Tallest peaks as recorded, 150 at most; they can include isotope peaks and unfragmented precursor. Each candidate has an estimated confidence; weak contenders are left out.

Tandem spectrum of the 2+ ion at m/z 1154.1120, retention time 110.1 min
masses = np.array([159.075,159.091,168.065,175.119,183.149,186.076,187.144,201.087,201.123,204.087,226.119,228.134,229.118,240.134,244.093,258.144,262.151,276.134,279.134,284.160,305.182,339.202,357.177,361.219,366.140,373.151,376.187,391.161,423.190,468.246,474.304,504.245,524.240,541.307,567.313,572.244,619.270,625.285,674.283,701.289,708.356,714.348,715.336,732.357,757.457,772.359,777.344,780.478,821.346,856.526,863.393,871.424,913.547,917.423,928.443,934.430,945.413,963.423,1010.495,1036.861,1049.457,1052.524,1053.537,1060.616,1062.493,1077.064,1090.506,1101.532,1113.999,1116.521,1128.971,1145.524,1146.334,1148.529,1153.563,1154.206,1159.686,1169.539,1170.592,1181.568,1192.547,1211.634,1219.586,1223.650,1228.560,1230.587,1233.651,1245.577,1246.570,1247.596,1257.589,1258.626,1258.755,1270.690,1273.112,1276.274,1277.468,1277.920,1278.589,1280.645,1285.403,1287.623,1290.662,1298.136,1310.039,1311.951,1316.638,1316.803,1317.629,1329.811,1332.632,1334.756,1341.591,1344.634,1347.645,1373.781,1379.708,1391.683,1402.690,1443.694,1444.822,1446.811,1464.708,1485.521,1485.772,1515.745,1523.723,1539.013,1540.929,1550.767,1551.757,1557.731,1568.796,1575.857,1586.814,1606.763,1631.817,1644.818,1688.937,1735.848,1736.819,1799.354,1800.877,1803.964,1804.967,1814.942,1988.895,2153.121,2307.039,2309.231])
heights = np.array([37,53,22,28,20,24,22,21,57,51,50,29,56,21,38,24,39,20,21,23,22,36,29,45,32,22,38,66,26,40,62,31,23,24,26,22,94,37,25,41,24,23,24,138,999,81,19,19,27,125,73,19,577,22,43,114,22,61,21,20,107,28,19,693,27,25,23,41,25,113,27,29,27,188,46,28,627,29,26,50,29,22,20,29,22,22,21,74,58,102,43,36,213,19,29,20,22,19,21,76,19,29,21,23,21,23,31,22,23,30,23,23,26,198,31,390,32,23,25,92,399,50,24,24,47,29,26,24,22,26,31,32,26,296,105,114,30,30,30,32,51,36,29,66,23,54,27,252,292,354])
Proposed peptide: DLFQDLMADVVFGVPSVIVSR (0.99)
Modifications: none; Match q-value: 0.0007; Observed mass: 2306.209 Da; Order not shown by the fragments: D1-L2, P15-V17
Assignments: 175.119 (y1); 262.151 (y2); 361.219 (y3); 474.304 (y4); 757.457 (y7); 856.526 (y8); 913.547 (y9); 1060.616 (y10); 1159.686 (y11); 1258.755 (y12); 1373.781 (y13); 1444.822 (y14); 1575.857 (y15); 1688.937 (y16); 1803.964 (y17); 229.118 (b2); 376.187 (b3); 504.245 (b4); 619.270 (b5); 732.357 (b6); 863.393 (b7); 934.430 (b8); 1049.457 (b9); 1148.529 (b10); 1247.596 (b11); 1550.767 (b14); 714.348 (b6-H2O); 715.336 (b6-NH3); 201.123 (a2); 244.093 (int(QD)); 276.134 (int(FQ)); 284.160 (int(VPS)); 357.177 (int(QDL)); 391.161 (int(FQD)); 1804.967 (y17 13C)

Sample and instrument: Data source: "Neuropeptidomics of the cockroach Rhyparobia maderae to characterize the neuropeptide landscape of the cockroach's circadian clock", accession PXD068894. Sample details: organism: Rhyparobia maderae; material: brain and retrocerebral complex; health: healthy adult male; extract: 50% methanol, 1% formic acid. Protease for the digest: trypsin. Spectra from Q Exactive Plus.